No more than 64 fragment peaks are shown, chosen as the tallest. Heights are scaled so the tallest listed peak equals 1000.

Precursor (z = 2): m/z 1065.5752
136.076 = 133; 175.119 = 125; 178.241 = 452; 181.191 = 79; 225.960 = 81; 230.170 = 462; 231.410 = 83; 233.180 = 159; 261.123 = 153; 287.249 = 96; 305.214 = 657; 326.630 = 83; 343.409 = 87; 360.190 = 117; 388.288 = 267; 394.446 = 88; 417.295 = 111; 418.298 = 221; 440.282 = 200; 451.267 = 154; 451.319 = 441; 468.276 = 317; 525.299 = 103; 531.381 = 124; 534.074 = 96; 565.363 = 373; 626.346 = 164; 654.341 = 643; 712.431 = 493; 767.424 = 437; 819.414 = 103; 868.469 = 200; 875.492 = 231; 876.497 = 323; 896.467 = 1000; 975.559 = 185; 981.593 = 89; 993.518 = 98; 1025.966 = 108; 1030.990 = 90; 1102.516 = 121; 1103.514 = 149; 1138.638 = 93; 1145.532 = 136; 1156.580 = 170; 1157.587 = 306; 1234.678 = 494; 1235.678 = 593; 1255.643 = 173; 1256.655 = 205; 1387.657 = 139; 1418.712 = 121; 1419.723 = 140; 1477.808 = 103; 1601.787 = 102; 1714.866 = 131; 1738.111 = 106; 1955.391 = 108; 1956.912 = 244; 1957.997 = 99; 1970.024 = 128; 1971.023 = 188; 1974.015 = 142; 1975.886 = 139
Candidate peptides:
* (tmtpro)-YGELEPYVYFNK(tmtpro) 99%
Modified residues: a TMTpro tag on the N-terminus and a TMTpro tag on K12; Chemical formula: C90[13C]14H150N16[15N]4O27; Backbone bonds with an ion: 11 of 11; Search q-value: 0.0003; From protein: Sideroflexin-2 (SFXN2, Q96NB2); Protein positions: 309-320; Taxon: Homo sapiens; Precursor neutral mass: 2129.136 Da; Order not fixed by the main ion series: none
Annotated peaks:
136.076 = 133 Y immonium; 175.119 = 125 unknown; 178.241 = 452 unknown; 181.191 = 79 unknown; 225.960 = 81 unknown; 230.170 = 462 unknown; 231.410 = 83 unknown; 233.180 = 159 unknown; 261.123 = 153 internal-PY; 287.249 = 96 unknown; 305.214 = 657 cleaved tag; 326.630 = 83 unknown; 343.409 = 87 unknown; 360.190 = 117 internal-PYV; 388.288 = 267 unknown; 394.446 = 88 unknown; 417.295 = 111 unknown; 418.298 = 221 unknown; 440.282 = 200 a1; 451.267 = 154 unknown; 451.319 = 441 y1; 468.276 = 317 b1; 525.299 = 103 b2; 531.381 = 124 unknown; 534.074 = 96 unknown; 565.363 = 373 y2; 626.346 = 164 a3; 654.341 = 643 b3; 712.431 = 493 y3; 767.424 = 437 b4; 819.414 = 103 unknown; 868.469 = 200 a5; 875.492 = 231 y4; 876.497 = 323 unknown; 896.467 = 1000 b5; 975.559 = 185 unknown; 981.593 = 89 unknown; 993.518 = 98 b6; 1025.966 = 108 unknown; 1030.990 = 90 unknown; 1102.516 = 121 unknown; 1103.514 = 149 unknown; 1138.638 = 93 unknown; 1145.532 = 136 unknown; 1156.580 = 170 b7; 1157.587 = 306 unknown; 1234.678 = 494 y7; 1235.678 = 593 y7 13C; 1255.643 = 173 b8; 1256.655 = 205 b8 13C; 1387.657 = 139 unknown; 1418.712 = 121 b9; 1419.723 = 140 b9 13C; 1477.808 = 103 unknown; 1601.787 = 102 unknown; 1714.866 = 131 unknown; 1738.111 = 106 unknown; 1955.391 = 108 unknown; 1956.912 = 244 unknown; 1957.997 = 99 unknown; 1970.024 = 128 unknown; 1971.023 = 188 unknown; 1974.015 = 142 unknown; 1975.886 = 139 unknown

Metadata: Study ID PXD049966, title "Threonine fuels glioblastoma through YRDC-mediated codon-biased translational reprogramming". The sample under study is from Homo sapiens. The sample: strain: GSC456; material: glioblastoma stem cells; health: glioblastoma; fraction: 04. Proteolysis: trypsin. These are HCD spectra acquired on Orbitrap Fusion Lumos.